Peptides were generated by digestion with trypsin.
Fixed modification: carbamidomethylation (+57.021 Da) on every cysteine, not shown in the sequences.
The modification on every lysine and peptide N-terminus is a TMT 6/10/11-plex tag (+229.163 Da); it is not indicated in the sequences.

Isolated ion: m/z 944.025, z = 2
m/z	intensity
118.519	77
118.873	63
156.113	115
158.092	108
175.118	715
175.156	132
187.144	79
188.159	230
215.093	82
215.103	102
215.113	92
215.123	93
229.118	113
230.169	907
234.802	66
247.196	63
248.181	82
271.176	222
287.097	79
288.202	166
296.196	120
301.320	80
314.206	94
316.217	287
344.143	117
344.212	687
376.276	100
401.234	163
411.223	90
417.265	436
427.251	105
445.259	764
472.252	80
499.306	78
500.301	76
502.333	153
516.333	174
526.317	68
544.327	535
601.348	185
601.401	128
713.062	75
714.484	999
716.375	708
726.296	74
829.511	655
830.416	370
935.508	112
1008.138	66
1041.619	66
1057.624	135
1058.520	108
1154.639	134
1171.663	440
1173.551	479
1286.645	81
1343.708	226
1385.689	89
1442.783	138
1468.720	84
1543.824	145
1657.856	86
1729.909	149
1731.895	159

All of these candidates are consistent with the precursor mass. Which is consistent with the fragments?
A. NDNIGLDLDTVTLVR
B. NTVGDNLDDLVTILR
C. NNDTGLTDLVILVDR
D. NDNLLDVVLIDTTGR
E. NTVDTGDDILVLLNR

The answer is NTVGDNLDDLVTILR, option B.

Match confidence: 0.99
Annotated peaks: 158.092 is y1-17; 175.118 is y1; 229.118 is internal LD; 230.169 is tag ion; 271.176 is y2-17; 287.097 is internal GDN; 288.202 is y2; 296.196 is internal LVT-18; 314.206 is internal LVT; 316.217 is a1; 344.143 is internal LDD; 344.212 is b1; 417.265 is a2; 427.251 is b2-18; 445.259 is b2; 502.333 is y4; 516.333 is a3; 526.317 is b3-18; 544.327 is b3; 601.348 is b4; 601.401 is y5; 714.484 is y6; 716.375 is b5; 829.511 is y7; 830.416 is b6; 935.508 is parent-17(2+); 1057.624 is y9; 1058.520 is b8; 1154.639 is y10-17; 1171.663 is y10; 1173.551 is b9; 1286.645 is b10; 1343.708 is y12; 1442.783 is y13; 1543.824 is y14